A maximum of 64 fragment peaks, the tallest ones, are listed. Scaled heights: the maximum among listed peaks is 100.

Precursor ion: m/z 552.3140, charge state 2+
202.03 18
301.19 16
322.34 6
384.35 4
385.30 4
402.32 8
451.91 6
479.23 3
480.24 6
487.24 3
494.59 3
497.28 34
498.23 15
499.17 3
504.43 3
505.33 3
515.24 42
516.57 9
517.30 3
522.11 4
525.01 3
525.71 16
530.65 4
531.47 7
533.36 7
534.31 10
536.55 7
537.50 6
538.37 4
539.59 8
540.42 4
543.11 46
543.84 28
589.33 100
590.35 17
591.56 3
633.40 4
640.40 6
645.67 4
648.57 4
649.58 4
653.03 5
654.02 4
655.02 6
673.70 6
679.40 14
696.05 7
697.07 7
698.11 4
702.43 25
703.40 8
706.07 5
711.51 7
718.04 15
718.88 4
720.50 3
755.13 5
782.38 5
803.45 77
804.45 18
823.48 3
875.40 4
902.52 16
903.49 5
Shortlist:
1) SNVTLPAVFR (99%)
Modified residues: none
Molecular formula: C50H82N14O14
Intensity explained: 59%
Backbone bonds with an ion: 5 of 9
Neutral mass: 1102.613 Da
Order not fixed by the main ion series: S1-N2, P6-V8, F9-R10
Explained peaks: 202.03 b2; 301.19 b3; 402.32 b4 or y7^2+; 487.24 a5; 497.28 b5-H2O; 515.24 b5; 543.11 precursor-H2O^2+; 589.33 y5; 590.35 y5 13C; 702.43 y6; 703.40 y6 13C; 782.38 b8; 803.45 y7; 804.45 y7 13C; 902.52 y8; 903.49 y8 13C

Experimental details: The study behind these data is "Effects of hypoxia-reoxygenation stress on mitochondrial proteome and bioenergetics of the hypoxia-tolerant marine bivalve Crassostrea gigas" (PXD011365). The sample was prepared from Magallana gigas. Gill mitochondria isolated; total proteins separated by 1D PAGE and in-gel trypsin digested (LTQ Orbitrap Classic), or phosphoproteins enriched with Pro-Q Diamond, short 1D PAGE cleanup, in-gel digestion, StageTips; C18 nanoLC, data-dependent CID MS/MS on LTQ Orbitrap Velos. Sample conditions: material: gill mitochondria; extract: phosphoprotein-enriched mitochondrial proteins. Proteins were subjected to digestion with trypsin. Expect fragment mass errors of up to 0.5 m/z.